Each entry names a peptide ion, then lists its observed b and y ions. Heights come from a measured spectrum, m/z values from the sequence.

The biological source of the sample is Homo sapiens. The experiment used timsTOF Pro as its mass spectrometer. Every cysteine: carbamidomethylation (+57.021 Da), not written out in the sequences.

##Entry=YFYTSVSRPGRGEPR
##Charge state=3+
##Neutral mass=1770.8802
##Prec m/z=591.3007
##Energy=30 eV
(272.1717,21) <y2>
(311.1390,55) <b2>
(384.7092,100) <y7^2>
(555.8100,69) <y10^2>
(575.2500,62) <b4>
(599.3260,64) <y11^2>
(614.3369,49) <y5>
(649.8499,57) <y12^2>
(657.8331,89) <b11^2>
(686.3439,45) <b12^2>
(731.3815,64) <y13^2>
(750.8651,47) <b13^2>
(768.4111,50) <y7>
(804.9157,46) <y14^2>
END

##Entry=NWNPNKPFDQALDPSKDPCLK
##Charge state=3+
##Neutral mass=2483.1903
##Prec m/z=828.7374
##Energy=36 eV
(301.1295,70) <b2>
(415.1725,17) <b3>
(472.7471,92) <y8^2>
(499.7458,41) <b8^2>
(517.2803,100) <y4>
(530.2606,17) <y9^2>
(586.8026,35) <y10^2>
(632.3073,31) <y5>
(656.8071,51) <b11^2>
(817.3981,47) <y14^2>
(944.4870,20) <y8>
(984.4659,21) <b17^2>
(998.4843,41) <b8>
(1035.5199,42) <y18^2>
(1059.5139,9) <y9>
(1092.5414,45) <y19^2>
(1241.5698,9) <b10>
(1371.6937,41) <y12>
END

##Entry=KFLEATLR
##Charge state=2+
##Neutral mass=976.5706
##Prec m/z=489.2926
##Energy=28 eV
(288.2030,25) <y2>
(389.2507,34) <y3>
(460.2878,66) <y4>
(518.2973,28) <b4>
(589.3304,65) <y5>
(589.3344,14) <b5>
(702.4145,100) <y6>
(849.4829,44) <y7>
END

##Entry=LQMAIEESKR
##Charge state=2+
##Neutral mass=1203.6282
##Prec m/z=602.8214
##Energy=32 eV
(242.1499,66) <b2>
(444.2275,98) <b4>
(519.2885,80) <y4>
(648.3311,69) <y5>
(761.4152,83) <y6>
(832.4523,57) <y7>
(963.4928,100) <y8>
END

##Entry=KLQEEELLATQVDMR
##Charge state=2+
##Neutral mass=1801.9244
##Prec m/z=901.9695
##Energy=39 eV
(306.1594,73) <y2>
(370.2449,100) <b3>
(499.2875,35) <b4>
(648.3134,60) <y5>
(749.3610,32) <y6>
(757.3727,57) <b6>
(820.3982,86) <y7>
(933.4822,14) <y8>
(983.5408,32) <b8>
(1046.5663,17) <y9>
(1054.5779,14) <b9>
(1175.6089,36) <y10>
(1304.6515,54) <y11>
(1433.6941,89) <y12>
(1497.7795,51) <b13>
END

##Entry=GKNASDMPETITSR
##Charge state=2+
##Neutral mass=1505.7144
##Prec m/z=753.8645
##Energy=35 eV
(262.1510,54) <y2>
(300.1666,32) <b3>
(363.1987,39) <y3>
(371.2037,7) <b4>
(458.2358,29) <b5>
(476.2827,60) <y4>
(573.2627,75) <b6>
(577.3304,38) <y5>
(704.3032,19) <b7>
(706.3730,25) <y6>
(803.4258,38) <y7>
(930.3986,33) <b9>
(934.4662,56) <y8>
(1031.4463,16) <b10>
(1049.4932,19) <y9>
(1136.5253,100) <y10>
(1144.5303,25) <b11>
(1207.5624,30) <y11>
(1245.5780,22) <b12>
(1321.6052,14) <y12>
(1332.6100,17) <b13>
END

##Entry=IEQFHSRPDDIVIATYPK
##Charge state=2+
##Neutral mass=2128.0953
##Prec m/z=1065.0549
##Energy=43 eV
(244.1656,100) <y2>
(508.2766,24) <y4>
(579.3137,65) <y5>
(904.5502,70) <y8>
(1019.5771,73) <y9>
END